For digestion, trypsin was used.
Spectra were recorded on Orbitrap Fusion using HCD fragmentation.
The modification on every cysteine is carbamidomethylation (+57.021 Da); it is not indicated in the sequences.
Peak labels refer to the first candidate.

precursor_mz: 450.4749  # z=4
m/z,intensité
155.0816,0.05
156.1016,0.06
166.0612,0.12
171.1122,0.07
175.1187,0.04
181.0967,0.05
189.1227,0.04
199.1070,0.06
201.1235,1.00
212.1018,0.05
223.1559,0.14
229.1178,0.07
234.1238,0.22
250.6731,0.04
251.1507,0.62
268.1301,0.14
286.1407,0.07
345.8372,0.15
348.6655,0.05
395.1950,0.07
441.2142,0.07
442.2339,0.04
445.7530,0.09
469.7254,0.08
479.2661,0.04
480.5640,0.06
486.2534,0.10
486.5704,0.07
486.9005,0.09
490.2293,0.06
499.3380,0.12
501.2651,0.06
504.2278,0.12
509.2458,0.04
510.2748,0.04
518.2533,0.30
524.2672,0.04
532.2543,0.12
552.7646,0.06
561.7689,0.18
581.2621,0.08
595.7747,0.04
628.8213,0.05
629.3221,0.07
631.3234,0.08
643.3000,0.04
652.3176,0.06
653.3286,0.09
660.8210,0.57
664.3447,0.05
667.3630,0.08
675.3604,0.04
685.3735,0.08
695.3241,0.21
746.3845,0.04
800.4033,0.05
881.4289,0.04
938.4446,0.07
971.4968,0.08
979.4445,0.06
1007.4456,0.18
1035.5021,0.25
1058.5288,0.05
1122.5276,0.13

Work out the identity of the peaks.
  395.1950 y3 +M(ox)TK
  532.2543 y4 +H
  695.3241 y5 +Y
  881.4289 y7 +SV
  441.2142 y7++
  938.4446 y8 +G
  469.7254 y8++
  1035.5021 y9 +P
  518.2533 y9++
  345.8372 y9+++
  1122.5276 y10 +S
  561.7689 y10++
  660.8210 y12++ +PT
  486.5704 y13+++ +H
  524.2672 y14+++ +L
  229.1178 b2 +DI
  479.2661 b4 +LH
  631.3234 y5-CH4SO
  971.4968 y9-CH4SO
  486.2534 y9-CH4SO++
  509.2458 y9-H2O++
  1058.5288 y10-CH4SO
  552.7646 y10-H2O++
  628.8213 y12-CH4SO++
  652.3176 y12-NH3++
  746.3845 b7-H2O
  201.1235 a2
  155.0816 internal PG
  171.1122 internal PT-CO
  181.0967 internal PT-H2O
  199.1070 internal PT
  223.1559 internal LH-CO
  251.1507 internal LH
  268.1301 internal PTS-H2O
  286.1407 internal PTS
  486.9005 y13+++ isotope
  629.3221 y12-CH4SO++ isotope

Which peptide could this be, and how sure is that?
{"DILHPTSPGSVYHM(ox)TK": "99%"}

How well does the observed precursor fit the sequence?
By calculation the m/z is 450.4753, which means an error of -0.8 ppm.